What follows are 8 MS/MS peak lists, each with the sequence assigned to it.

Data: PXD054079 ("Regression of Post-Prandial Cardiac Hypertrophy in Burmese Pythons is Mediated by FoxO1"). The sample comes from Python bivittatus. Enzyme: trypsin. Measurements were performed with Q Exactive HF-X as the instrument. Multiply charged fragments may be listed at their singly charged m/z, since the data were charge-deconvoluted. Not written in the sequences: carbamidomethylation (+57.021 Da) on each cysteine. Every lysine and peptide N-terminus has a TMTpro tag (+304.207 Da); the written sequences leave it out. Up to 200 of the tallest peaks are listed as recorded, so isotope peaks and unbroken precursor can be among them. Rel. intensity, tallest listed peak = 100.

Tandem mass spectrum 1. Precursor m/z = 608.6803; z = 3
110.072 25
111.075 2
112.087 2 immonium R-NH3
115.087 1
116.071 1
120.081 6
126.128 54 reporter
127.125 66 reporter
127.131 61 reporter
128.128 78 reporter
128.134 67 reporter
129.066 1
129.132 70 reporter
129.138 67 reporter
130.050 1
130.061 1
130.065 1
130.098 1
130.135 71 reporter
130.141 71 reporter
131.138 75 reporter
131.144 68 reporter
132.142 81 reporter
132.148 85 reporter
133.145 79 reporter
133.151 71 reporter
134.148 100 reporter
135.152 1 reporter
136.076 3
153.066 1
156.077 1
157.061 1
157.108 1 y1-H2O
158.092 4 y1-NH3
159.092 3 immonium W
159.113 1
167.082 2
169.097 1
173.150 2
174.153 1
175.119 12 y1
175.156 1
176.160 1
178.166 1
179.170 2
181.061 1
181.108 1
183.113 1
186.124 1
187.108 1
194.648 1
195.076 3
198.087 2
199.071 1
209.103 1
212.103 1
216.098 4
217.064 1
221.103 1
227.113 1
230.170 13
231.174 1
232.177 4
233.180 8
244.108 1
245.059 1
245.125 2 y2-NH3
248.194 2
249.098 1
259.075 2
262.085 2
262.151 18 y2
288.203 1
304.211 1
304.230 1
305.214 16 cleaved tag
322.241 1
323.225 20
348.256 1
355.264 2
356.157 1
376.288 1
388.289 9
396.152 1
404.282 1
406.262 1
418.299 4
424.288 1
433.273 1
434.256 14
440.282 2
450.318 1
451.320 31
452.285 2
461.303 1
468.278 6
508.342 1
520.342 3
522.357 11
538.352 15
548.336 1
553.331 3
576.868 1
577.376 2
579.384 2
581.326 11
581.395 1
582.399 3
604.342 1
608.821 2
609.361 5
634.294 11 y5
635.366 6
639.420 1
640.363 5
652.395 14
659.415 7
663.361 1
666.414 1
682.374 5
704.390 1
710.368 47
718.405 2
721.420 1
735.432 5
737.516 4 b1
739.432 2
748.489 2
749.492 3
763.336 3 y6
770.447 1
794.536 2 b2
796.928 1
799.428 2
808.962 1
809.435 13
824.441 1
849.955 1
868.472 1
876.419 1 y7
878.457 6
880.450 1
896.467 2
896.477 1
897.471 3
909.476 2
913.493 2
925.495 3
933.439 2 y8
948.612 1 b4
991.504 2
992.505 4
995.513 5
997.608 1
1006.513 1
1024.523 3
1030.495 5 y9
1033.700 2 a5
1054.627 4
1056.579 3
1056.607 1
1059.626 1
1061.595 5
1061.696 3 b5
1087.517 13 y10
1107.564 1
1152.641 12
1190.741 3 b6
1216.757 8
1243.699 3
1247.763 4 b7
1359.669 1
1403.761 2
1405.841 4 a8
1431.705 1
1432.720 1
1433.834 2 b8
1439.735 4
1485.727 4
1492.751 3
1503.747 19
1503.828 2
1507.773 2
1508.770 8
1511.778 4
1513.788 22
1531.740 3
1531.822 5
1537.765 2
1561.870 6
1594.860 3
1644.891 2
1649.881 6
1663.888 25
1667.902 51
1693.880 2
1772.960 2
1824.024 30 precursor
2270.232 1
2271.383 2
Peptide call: KGPGLEGWESR (very likely, 90%)
Bond coverage: 10 of 10; From protein: Adenylosuccinate synthetase (LOC103049689, A0A9F2R9U1)

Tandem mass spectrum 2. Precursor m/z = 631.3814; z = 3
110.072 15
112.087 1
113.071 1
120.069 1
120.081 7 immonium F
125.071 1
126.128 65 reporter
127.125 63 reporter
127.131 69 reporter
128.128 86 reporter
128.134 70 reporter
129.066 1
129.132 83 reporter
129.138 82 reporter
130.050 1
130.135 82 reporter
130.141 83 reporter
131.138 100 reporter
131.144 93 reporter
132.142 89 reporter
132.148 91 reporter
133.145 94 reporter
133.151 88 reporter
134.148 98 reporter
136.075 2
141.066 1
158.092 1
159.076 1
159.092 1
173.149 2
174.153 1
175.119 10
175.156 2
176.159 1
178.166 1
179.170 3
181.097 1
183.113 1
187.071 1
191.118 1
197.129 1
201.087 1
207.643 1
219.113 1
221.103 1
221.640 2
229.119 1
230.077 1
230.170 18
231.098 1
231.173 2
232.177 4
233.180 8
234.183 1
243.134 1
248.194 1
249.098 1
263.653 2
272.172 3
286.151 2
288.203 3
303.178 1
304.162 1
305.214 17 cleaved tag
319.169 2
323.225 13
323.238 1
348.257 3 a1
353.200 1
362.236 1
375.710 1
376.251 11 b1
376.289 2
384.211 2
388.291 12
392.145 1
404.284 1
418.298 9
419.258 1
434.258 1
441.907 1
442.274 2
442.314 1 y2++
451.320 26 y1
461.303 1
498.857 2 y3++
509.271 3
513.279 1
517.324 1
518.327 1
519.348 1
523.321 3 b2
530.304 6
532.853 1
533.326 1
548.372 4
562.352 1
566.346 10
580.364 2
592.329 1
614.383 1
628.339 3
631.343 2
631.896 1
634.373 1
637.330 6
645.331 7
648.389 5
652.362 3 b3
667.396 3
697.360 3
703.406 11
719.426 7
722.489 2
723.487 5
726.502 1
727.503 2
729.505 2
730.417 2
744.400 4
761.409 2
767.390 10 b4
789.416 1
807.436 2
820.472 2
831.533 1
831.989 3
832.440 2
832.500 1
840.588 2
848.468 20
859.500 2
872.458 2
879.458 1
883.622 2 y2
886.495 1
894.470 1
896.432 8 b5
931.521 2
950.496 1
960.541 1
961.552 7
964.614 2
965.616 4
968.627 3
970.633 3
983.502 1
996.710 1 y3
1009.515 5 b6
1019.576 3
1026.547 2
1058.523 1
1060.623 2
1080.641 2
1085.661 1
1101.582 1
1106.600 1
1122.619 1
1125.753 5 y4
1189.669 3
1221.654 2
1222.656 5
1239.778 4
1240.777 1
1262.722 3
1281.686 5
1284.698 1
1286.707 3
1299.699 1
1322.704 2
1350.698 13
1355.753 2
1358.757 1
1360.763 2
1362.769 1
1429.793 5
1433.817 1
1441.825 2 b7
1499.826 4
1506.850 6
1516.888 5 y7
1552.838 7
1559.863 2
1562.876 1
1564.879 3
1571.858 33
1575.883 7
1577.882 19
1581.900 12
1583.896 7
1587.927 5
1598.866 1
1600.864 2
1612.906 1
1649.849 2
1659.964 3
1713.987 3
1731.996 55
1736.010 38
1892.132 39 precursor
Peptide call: AFEDEIKK (very likely, 90%)
Bond coverage: 7 of 7; From protein: eIF5-mimic protein 1 (BZW2, A0A9F2QY30)

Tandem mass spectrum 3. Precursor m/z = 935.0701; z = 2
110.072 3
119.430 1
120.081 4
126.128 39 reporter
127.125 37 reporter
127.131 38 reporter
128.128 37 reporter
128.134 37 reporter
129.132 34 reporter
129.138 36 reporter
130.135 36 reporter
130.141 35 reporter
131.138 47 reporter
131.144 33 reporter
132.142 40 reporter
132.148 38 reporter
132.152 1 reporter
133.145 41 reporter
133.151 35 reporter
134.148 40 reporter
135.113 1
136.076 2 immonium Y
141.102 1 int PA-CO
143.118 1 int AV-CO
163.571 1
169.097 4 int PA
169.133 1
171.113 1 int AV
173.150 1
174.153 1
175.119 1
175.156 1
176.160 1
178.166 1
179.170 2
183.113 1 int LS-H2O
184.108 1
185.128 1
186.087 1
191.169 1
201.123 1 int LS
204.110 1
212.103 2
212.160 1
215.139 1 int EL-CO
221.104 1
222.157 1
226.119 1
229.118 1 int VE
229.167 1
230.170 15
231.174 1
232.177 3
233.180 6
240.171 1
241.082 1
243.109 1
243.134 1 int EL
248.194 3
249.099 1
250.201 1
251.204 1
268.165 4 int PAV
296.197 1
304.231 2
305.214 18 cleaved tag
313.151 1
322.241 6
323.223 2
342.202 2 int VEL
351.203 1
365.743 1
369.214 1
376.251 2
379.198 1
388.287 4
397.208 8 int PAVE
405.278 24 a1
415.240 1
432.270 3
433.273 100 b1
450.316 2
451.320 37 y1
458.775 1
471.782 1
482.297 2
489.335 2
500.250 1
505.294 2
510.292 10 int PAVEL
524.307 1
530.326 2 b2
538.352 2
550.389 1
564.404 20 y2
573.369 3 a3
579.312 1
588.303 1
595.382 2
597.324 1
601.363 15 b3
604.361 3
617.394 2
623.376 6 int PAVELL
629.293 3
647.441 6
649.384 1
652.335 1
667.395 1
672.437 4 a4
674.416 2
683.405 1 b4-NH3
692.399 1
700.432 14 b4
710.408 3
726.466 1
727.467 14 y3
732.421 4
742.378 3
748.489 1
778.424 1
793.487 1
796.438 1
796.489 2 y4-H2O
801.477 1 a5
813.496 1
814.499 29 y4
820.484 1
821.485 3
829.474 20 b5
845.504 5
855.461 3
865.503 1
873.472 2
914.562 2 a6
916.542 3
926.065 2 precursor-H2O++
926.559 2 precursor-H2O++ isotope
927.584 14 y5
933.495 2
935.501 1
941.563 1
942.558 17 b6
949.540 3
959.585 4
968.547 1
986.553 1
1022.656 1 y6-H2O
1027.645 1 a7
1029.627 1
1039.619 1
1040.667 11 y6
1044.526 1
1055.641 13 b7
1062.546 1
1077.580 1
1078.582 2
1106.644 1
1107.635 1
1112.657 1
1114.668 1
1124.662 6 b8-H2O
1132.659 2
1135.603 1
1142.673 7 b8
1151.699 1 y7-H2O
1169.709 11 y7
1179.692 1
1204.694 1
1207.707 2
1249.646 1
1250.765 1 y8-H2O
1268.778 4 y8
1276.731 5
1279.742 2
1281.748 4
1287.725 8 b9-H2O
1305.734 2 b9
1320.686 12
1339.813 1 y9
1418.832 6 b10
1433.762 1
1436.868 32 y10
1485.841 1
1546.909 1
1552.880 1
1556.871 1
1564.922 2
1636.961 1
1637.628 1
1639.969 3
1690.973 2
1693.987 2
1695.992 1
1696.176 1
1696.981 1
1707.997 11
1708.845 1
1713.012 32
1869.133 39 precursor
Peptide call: QPAVELLSYLK (near certain, 99%)
Bond coverage: 10 of 10; From protein: Small ribosomal subunit protein mS29 (DAP3, A0A9F2WIA2)

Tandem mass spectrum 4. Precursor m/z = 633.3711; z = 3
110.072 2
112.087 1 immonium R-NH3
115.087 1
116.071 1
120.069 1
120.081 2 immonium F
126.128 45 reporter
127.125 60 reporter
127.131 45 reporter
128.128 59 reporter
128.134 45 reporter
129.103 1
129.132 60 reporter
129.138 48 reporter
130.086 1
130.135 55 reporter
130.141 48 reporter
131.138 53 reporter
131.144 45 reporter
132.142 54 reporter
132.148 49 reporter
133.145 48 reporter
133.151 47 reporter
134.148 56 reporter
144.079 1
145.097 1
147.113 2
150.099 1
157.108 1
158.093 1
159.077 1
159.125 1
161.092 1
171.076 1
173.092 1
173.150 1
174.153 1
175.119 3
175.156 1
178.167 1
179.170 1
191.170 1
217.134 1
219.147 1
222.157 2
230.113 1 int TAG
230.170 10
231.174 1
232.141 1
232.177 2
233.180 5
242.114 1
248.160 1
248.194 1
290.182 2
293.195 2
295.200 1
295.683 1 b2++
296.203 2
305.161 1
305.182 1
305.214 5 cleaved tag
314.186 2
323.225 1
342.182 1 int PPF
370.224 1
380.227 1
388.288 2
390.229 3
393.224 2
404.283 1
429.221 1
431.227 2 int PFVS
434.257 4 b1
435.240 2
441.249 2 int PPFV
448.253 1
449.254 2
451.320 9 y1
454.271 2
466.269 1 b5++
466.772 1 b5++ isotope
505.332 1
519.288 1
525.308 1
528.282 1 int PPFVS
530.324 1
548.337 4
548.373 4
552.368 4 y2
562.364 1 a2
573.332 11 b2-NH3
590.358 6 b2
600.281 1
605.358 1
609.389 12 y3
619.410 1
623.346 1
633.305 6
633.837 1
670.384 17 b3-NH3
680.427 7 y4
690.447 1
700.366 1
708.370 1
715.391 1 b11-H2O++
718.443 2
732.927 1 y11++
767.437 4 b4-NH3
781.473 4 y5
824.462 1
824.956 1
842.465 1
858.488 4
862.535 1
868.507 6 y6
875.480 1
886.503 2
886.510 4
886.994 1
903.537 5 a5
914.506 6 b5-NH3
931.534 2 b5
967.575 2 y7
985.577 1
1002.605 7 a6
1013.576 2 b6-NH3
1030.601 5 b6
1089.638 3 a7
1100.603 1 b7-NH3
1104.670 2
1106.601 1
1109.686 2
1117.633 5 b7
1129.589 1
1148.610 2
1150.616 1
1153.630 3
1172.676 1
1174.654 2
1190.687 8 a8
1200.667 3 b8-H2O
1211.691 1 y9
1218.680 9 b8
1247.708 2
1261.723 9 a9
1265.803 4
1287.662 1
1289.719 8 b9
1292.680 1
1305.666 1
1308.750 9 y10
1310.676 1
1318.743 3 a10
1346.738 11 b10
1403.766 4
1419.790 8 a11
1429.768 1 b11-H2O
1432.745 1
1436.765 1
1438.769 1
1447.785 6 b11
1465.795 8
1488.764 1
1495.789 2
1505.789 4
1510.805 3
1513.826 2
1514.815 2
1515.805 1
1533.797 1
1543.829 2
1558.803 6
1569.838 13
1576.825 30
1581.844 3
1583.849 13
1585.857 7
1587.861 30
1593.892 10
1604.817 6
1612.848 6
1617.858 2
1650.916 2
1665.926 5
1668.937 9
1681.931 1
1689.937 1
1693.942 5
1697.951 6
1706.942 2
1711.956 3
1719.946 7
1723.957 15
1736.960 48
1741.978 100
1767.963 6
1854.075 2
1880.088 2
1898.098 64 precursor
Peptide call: ERPPFVSTAGTK (near certain, 99%)
Bond coverage: 10 of 11; From protein: Collagen alpha-1(XVIII) chain (COL18A1, A0A9F2WEF8)

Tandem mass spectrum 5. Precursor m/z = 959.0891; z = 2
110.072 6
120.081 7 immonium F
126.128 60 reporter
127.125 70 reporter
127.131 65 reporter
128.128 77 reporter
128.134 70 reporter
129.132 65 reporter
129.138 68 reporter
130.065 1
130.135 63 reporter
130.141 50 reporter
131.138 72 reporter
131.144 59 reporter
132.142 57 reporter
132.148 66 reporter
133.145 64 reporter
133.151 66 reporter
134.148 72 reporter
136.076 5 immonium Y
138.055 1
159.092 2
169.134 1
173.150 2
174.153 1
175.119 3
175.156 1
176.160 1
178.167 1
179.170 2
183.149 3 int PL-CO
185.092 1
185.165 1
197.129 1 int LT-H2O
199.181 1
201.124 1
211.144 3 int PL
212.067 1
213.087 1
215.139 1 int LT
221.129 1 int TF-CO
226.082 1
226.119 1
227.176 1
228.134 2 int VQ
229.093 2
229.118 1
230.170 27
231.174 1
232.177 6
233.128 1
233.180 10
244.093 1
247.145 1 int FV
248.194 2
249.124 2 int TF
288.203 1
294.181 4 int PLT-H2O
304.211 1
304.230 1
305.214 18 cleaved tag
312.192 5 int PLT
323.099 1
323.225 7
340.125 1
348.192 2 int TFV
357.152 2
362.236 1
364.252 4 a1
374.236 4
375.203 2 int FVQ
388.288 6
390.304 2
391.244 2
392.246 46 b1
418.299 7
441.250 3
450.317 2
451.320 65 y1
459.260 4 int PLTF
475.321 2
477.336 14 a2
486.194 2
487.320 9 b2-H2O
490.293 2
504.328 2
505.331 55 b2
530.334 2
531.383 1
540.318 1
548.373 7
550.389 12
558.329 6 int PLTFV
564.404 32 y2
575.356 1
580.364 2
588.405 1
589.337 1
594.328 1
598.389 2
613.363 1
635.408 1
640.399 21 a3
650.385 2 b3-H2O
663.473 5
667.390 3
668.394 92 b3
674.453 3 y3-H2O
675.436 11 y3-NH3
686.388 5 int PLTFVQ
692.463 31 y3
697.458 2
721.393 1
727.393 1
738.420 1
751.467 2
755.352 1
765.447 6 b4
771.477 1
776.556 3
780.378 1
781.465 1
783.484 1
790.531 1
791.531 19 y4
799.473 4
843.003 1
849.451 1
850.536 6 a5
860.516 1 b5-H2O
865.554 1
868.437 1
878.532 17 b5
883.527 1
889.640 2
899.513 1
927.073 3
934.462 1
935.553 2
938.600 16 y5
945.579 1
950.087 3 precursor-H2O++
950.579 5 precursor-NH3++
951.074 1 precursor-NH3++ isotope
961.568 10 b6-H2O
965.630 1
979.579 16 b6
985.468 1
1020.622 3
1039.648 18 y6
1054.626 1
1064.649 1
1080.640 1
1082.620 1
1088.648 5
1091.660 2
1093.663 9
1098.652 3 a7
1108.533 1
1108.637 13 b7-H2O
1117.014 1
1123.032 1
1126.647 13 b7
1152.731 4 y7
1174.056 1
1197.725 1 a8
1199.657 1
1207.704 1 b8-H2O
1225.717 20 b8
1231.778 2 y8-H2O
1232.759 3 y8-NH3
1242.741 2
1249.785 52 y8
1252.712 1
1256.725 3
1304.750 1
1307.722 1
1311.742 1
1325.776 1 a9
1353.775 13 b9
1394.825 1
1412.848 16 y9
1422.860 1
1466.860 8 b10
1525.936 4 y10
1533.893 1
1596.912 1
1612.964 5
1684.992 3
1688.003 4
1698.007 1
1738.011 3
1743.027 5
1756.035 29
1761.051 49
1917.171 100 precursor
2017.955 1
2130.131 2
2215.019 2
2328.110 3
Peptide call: SIYPLTFVQLK (near certain, 99%)
Bond coverage: 10 of 10; From protein: Beta-galactosidase (GLB1, A0A9F2PMS4)

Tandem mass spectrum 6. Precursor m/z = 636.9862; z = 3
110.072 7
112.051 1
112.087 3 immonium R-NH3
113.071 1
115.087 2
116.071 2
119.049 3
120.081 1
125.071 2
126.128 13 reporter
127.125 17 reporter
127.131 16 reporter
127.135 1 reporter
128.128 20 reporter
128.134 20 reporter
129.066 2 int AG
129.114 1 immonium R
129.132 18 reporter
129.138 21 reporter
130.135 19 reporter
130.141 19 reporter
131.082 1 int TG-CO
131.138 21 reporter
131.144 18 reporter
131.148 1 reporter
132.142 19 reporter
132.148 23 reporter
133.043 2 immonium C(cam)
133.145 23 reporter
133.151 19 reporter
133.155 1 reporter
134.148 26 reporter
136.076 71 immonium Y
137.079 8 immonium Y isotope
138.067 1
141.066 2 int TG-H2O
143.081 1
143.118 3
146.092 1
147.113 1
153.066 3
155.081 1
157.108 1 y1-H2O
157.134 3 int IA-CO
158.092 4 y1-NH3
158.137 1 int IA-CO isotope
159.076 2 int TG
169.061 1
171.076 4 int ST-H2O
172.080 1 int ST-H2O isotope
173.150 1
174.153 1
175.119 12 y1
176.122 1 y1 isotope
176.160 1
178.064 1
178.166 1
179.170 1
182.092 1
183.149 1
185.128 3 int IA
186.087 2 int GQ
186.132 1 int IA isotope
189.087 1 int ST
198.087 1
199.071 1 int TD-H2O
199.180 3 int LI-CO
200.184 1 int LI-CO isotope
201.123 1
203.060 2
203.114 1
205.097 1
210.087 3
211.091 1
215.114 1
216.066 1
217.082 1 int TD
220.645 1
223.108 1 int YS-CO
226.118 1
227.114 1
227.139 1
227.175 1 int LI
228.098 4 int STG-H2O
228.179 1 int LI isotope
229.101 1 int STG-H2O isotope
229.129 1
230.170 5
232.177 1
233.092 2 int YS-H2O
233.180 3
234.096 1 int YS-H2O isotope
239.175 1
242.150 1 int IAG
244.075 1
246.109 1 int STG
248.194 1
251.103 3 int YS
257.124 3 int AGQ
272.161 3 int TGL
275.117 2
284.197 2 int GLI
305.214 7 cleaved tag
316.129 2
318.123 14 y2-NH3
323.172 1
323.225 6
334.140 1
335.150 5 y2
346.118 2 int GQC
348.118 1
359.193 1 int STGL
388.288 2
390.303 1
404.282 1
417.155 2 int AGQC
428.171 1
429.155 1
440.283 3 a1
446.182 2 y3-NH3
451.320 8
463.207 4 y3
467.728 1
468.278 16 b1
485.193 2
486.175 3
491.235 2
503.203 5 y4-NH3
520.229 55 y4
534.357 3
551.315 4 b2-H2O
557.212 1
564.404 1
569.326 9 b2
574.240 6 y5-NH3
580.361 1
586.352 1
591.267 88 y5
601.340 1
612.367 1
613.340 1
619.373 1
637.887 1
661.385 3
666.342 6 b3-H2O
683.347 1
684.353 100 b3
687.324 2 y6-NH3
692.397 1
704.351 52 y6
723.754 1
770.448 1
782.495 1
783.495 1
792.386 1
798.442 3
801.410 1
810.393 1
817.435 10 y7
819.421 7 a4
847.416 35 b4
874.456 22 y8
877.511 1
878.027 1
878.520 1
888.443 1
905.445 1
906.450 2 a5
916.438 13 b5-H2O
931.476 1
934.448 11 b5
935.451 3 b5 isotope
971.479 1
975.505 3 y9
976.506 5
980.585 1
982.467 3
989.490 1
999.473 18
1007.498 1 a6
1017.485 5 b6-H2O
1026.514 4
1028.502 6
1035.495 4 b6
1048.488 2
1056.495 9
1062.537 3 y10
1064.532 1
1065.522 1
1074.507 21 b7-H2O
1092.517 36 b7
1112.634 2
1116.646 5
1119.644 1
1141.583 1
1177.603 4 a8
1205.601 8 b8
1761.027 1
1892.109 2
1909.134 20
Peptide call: YTDYSTGLIAGQCR (near certain, 99%)
Bond coverage: 13 of 13; From protein: Laminin subunit beta-1 isoform X1 (LAMB1, A0A9F2N2G9)

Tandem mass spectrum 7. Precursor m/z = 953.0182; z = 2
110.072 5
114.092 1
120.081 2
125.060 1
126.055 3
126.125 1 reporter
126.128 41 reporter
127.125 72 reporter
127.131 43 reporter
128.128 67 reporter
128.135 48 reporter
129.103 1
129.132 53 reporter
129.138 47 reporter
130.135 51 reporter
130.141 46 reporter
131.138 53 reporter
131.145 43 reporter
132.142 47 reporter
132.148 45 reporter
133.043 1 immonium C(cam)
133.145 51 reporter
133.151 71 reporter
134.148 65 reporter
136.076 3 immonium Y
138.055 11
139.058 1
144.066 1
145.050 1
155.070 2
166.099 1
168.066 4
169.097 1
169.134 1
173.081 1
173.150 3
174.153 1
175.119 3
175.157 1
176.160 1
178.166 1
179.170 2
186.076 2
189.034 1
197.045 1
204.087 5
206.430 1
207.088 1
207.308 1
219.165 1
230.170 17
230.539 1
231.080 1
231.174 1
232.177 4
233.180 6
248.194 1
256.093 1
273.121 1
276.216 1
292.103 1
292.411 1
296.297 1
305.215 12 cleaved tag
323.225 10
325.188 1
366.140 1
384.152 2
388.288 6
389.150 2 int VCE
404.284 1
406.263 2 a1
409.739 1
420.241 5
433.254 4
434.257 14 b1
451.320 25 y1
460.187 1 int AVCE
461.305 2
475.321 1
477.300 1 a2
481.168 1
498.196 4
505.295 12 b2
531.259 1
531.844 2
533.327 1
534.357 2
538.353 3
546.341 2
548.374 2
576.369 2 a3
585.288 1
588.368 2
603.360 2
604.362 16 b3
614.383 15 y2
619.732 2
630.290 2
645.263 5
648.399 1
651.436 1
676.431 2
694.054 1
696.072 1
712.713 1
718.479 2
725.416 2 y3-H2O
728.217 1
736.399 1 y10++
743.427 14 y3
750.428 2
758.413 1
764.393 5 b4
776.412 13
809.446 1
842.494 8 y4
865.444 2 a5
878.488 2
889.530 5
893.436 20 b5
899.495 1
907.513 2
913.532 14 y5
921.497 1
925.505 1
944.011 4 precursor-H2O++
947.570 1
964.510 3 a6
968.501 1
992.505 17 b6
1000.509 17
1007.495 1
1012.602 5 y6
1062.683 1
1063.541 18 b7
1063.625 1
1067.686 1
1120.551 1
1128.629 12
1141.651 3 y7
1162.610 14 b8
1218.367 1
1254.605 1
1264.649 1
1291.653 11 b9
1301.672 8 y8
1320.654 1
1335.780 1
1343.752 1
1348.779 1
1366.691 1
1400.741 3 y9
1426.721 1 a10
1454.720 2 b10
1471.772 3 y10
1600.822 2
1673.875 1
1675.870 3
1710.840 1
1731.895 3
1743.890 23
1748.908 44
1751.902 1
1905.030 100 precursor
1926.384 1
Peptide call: EAVCEVAVEYK (near certain, 99%)
Bond coverage: 10 of 10; From protein: Spectrin beta chain, non-erythrocytic 1-like (LOC103061397, A0A9F2R9Q0)

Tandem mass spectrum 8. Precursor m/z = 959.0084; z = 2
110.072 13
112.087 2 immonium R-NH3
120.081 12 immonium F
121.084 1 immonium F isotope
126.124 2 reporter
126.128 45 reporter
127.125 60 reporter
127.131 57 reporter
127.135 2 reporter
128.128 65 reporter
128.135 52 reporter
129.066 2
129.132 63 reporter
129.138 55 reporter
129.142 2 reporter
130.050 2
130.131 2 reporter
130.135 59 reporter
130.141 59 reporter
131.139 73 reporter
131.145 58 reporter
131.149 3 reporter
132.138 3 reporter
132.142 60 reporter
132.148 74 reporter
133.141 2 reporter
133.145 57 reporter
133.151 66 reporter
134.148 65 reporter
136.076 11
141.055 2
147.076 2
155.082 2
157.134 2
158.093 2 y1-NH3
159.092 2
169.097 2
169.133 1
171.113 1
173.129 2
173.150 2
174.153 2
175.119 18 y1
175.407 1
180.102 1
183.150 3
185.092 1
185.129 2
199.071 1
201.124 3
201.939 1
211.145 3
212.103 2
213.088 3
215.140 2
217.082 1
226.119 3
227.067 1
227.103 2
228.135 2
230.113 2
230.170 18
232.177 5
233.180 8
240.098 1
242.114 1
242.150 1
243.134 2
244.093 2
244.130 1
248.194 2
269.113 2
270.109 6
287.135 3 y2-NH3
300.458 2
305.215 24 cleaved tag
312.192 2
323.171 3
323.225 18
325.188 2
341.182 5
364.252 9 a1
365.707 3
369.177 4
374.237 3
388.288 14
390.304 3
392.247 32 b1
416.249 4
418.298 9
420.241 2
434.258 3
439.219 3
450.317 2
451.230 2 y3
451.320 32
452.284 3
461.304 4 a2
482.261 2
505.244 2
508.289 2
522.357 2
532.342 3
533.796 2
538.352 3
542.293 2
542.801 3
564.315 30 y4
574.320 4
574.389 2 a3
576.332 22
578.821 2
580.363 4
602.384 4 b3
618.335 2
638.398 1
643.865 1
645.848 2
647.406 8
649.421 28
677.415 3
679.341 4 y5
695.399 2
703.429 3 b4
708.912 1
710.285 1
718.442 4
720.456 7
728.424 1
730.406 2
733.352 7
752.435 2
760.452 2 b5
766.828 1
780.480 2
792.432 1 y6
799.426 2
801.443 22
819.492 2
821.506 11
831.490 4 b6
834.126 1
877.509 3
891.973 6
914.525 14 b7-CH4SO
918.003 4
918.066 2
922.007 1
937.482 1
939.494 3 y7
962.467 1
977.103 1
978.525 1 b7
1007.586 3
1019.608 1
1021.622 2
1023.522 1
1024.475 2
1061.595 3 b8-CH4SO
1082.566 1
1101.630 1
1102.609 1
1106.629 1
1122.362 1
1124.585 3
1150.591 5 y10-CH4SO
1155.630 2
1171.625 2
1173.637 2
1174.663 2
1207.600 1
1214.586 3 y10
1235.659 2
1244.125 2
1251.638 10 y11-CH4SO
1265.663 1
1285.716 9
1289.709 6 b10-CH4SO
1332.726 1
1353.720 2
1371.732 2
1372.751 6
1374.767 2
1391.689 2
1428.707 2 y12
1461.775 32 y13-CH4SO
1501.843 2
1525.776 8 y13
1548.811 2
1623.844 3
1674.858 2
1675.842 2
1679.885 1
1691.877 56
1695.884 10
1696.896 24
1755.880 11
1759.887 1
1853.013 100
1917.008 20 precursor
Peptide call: SPLTGAM[+15.9949]FLDLFER (near certain, 99%)
Bond coverage: 12 of 13; From protein: Myb-binding protein 1A (MYBBP1A, A0A9F5IQL3)